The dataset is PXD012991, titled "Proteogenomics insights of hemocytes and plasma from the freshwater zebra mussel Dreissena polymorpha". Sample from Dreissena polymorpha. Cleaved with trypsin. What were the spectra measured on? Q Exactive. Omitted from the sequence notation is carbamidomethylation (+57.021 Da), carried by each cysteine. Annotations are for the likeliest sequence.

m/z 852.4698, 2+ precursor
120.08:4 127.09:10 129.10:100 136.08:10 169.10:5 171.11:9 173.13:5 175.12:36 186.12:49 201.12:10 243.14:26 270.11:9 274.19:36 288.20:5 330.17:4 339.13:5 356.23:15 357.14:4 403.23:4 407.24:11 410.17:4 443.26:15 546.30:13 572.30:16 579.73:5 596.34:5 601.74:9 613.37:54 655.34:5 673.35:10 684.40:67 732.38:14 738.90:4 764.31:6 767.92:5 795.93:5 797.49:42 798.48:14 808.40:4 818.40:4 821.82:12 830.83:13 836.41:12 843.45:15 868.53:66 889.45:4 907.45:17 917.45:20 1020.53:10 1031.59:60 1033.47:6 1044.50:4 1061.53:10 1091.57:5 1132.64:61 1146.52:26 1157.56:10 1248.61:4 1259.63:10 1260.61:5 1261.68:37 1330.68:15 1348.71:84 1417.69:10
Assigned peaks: 175.12 y1 +R, 274.19 y2 +V, 403.23 y3 +E, 613.37 y5 +PI, 684.40 y6 +A, 797.49 y7 +I, 868.53 y8 +A, 1031.59 y9 +Y, 1132.64 y10 +T, 1261.68 y11 +E, 1348.71 y12 +S, 738.90 y13^2 +K, 795.93 y15^2 +GG, 171.11 b2 +LG, 356.23 b4 +GK, 443.26 b5 +S, 572.30 b6 +E, 673.35 b7 +T, 836.41 b8 +Y, 907.45 b9 +A, 1020.53 b10 +I, 1091.57 b11 +A, 596.34 y5-NH3, 1330.68 y12-H2O, 655.34 b7-H2O, 818.40 b8-H2O, 889.45 b9-H2O, 843.45 prec-H2O^2, 169.10 int. AP, 186.12 int. GK, 243.14 int. GGK, 330.17 int. GGKS, 136.08 imm(Y)
Rank 1: LGGKSETYAIAPIEVR - confident, 99%
Modified residues: none
Elemental formula: C76H126N20O24
Calculated monoisotopic mass: 1702.9254 Da
Precursor error: -0.2 ppm
Intensity explained: 69%
Bond coverage: 14 of 15
Precursor neutral mass: 1702.925 Da
Residues whose order the peaks leave open: P12-I13